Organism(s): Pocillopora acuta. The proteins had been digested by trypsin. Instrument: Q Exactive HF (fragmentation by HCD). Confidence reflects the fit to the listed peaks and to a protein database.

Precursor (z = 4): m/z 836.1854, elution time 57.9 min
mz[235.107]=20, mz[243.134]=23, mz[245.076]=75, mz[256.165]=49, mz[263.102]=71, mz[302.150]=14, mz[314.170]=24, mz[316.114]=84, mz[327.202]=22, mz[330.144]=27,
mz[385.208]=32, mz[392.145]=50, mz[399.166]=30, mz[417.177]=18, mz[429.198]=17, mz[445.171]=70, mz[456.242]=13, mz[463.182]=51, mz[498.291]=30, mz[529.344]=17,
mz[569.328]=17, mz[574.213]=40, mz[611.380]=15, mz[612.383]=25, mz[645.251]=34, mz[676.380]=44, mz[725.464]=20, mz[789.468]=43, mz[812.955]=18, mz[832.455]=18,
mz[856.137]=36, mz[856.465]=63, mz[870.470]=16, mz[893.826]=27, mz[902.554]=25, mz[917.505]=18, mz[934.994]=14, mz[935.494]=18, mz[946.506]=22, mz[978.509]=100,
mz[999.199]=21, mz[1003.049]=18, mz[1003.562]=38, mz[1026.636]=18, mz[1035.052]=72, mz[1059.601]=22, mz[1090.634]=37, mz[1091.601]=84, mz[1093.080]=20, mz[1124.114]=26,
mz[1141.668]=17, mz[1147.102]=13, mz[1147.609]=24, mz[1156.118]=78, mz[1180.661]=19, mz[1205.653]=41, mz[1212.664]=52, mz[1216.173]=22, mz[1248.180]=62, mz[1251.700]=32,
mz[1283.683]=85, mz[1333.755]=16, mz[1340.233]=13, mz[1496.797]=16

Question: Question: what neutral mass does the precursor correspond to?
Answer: 3340.712 Da. Working: subtract the proton mass 1.00728 from the m/z, then multiply by 4.

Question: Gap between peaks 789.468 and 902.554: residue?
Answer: Delta = 113.086; match: leucine or isoleucine (L/I) (residue mass 113.084).

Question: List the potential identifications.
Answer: EAFDEAIAALELLSEDKYKDSTLIM[Oxidation]QLLR
Estimated confidence: secure, 99%
Alternatives: none close

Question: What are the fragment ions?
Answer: int FD-CO 235.107 | int LE 243.134 | int DE 245.076 | int AIA 256.165 | int FD 263.102 | int EAI 314.170 | int DEA 316.114 | int AIAA 327.202 | b3-H2O 330.144 | int EAIA 385.208 | int FDE 392.145 | int DEAI 429.198 | b4-H2O 445.171 | b4 463.182 | y4 529.344 | b5-H2O 574.213 | y5-CH4SO 612.383 | b6-H2O 645.251 | y5 676.380 | y6-CH4SO 725.464 | y6 789.468 | y13++ 812.955 | y21+++ 832.455 | y22+++ 856.137 | y22+++ isotope 856.465 | y14++ 870.470 | y23+++ 893.826 | y7 902.554 | y24+++ 917.505 | y15++ 934.994 | y15++ isotope 935.494 | y16-CH4SO++ 946.506 | y16++ 978.509 | y17-CH4SO++ 1003.049 | y9-CH4SO 1026.636 | y17++ 1035.052 | y18-CH4SO++ 1059.601 | y9 1090.634 | y18++ 1091.601 | y19-CH4SO++ 1124.114 | y19-H2O++ 1147.102 | y19-NH3++ 1147.609 | y19++ 1156.118 | y20-CH4SO++ 1180.661 | y10 1205.653 | y20++ 1212.664 | y21-CH4SO++ 1216.173 | y21++ 1248.180 | y22-CH4SO++ 1251.700 | y22++ 1283.683 | y11 1333.755 | y23++ 1340.233 | y12 1496.797